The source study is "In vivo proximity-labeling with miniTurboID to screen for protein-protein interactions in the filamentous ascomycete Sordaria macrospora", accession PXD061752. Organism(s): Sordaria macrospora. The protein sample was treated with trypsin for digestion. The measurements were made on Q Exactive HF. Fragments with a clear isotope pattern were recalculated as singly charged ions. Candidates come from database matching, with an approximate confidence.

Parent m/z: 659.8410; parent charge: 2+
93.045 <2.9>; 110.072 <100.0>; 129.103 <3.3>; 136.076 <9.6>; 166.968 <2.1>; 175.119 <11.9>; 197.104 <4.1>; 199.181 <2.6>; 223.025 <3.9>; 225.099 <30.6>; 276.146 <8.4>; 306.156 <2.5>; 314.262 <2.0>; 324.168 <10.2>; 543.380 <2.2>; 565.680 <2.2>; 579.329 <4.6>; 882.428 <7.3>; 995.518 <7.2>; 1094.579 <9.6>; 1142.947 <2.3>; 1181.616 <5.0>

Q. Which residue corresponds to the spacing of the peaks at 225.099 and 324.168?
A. The two peaks differ by 99.069; this matches valine (V), residue mass 99.068.

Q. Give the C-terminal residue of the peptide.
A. Arginine (R).

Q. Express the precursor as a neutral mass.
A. Using (m/z − 1.00728) × 2, the mass is 1317.667 Da.

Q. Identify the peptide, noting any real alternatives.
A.
* HSVITSDYIQR: 0.99

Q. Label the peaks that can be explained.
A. 110.07: immonium H | 225.10: b2 | 175.12: y1 | 324.17: b3 | 136.08: immonium Y | 1094.58: y9 | 882.43: y7 | 995.52: y8 | 1181.62: y10 | 579.33: y4 | 197.10: a2 | 306.16: b3-H2O

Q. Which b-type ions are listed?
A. b2 and b3.